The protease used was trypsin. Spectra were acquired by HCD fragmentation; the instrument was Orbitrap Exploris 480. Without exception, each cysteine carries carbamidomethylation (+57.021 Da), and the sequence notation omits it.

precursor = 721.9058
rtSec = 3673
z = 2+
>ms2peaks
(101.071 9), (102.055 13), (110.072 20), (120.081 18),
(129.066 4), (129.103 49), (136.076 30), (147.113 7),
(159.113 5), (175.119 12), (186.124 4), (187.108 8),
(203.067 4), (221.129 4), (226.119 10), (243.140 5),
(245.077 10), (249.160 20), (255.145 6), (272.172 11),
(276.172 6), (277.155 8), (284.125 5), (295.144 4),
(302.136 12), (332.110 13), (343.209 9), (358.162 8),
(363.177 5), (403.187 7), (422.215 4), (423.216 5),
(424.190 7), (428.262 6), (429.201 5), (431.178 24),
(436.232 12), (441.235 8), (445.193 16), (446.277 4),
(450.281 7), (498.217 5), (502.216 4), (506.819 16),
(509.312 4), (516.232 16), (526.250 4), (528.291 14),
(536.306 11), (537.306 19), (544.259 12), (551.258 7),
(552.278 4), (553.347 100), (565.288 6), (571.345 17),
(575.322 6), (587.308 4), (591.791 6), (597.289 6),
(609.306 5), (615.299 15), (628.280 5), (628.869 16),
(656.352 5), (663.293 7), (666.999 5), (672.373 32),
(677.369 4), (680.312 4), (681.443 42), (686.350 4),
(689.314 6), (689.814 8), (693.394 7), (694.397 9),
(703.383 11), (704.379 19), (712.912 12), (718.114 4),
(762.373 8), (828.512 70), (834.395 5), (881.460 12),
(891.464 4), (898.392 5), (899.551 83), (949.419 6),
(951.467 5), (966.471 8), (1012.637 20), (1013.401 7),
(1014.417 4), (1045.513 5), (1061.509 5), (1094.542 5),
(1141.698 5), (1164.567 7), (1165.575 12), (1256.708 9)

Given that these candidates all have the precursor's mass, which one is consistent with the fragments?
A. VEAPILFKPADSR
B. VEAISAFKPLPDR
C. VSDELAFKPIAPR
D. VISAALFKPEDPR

Answer: C
Looking at matched b and y ions, we get 2 for A, 2 for B, 19 for C and 4 for D.

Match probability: 0.99
Annotation: imm(E) = 102.055 | imm(F) = 120.081 | a(2) = 159.113 | y(1) = 175.119 | b(2) = 187.108 | internal SD = 203.067 | internal DE = 245.077 | y(2)-NH3 = 255.145 | y(2) = 272.172 | internal FK = 276.172 | b(3)-H2O = 284.125 | b(3) = 302.136 | internal SDE = 332.110 | y(3) = 343.209 | internal DEL = 358.162 | internal DELA = 429.201 | b(4) = 431.178 | internal SDEL = 445.193 | y(8)++ = 450.281 | y(9)++ = 506.819 | b(5)-H2O = 526.250 | b(5) = 544.259 | y(5) = 553.347 | y(10)++ = 571.345 | a(6) = 587.308 | b(6)-H2O = 597.289 | b(6) = 615.299 | y(12)++ = 672.373 | y(6) = 681.443 | b(7) = 762.373 | y(7) = 828.512 | y(8) = 899.551 | y(9) = 1012.637 | y(11) = 1256.708